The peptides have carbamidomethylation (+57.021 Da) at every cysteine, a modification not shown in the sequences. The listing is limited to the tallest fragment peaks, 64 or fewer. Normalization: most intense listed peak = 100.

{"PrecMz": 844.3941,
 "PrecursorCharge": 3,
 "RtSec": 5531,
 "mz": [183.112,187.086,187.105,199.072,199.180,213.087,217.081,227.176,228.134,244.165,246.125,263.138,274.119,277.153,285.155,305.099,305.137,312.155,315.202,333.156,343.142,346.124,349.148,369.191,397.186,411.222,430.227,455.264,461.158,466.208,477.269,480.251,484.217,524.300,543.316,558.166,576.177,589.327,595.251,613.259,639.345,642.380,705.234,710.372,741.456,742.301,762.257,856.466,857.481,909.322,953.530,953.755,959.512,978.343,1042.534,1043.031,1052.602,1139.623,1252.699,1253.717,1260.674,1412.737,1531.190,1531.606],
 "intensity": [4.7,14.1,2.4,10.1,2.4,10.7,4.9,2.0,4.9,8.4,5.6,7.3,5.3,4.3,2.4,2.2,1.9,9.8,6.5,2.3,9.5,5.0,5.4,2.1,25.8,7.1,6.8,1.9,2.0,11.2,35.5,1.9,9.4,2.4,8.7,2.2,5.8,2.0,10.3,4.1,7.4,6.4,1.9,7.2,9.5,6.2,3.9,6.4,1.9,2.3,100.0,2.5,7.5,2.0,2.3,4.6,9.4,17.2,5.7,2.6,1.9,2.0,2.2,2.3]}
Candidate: [Gln->pyro-Glu]-QVWSEEDDFCLSVPDVVIDAPK - confident
Modifications: cyclisation to pyroglutamate on the N-terminus; Monoisotopic mass: 2530.1574 Da; Error: +1.2 ppm; Matched intensity: 73%; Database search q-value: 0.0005; Order not shown by the fragments: Q1-W3, D7-F9, P21-K22
Peak labels: 244.165 = y2, 315.202 = y3, 430.227 = y4, 543.316 = y5, 642.380 = y6, 741.456 = y7, 856.466 = y8, 953.530 = y9, 477.269 = y9²⁺, 1052.602 = y10, 1139.623 = y11, 1252.699 = y12, 1412.737 = y13, 397.186 = b3, 484.217 = b4, 613.259 = b5, 742.301 = b6, 466.208 = b4-H2O, 595.251 = b5-H2O, 183.112 = a2, 369.191 = a3, 187.105 = int(SV), 199.072 = int(SE-H2O), 213.087 = int(PD), 217.081 = int(SE), 246.125 = int(WS-CO), 274.119 = int(WS), 312.155 = int(VPD), 346.124 = int(SEE), 411.222 = int(VPDV)

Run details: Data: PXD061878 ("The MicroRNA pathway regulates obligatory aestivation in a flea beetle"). This sample is of Psylliodes chrysocephalus origin. Digestion was done with trypsin. These are HCD spectra acquired on Q Exactive.